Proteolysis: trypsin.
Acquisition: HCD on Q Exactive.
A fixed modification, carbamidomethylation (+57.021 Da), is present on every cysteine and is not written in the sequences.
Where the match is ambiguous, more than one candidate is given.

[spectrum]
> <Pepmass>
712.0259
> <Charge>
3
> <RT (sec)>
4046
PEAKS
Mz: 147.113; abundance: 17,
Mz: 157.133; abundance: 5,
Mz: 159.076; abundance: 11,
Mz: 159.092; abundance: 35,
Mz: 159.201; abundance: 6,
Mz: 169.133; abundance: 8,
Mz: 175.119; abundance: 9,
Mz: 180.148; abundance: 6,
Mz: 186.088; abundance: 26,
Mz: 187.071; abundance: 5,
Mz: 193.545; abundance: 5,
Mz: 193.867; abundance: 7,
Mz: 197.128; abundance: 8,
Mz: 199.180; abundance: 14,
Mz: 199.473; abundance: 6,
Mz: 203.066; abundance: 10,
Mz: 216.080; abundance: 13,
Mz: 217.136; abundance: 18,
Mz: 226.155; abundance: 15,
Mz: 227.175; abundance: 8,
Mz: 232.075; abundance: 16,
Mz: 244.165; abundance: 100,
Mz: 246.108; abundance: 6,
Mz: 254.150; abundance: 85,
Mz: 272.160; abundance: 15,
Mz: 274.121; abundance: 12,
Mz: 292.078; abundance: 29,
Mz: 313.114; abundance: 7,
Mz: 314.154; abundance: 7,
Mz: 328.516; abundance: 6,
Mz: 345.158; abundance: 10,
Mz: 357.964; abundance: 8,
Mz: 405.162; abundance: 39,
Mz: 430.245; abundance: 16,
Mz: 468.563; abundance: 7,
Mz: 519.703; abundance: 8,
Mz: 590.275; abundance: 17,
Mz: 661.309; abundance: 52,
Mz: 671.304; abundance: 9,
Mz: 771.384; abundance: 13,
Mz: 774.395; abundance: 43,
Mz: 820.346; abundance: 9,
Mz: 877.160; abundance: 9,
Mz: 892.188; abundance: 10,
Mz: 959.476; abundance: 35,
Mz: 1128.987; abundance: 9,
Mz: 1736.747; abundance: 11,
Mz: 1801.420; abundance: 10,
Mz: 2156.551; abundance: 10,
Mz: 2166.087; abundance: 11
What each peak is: 147.113 = y1; 244.165 = y2; 430.245 = y3; 590.275 = y4; 661.309 = y5; 774.395 = y6; 959.476 = y8; 159.076 = b2; 272.160 = b3; 226.155 = y2-H2O; 254.150 = b3-H2O; 771.384 = b7-H2O; 186.088 = int. GQ; 187.071 = int. DA; 199.180 = int. II-CO; 203.066 = int. SD; 227.175 = int. II; 232.075 = int. AC; 274.121 = int. IC; 292.078 = int. CM; 345.158 = int. IAC; 405.162 = int. ICM; 159.092 = immonium W
Candidate: GTIICMLLSDAGQIACWPK - 0.99
Modifications: only the fixed ones; Residues whose order the peaks leave open: G1-T2, I4-A11, G12-Q13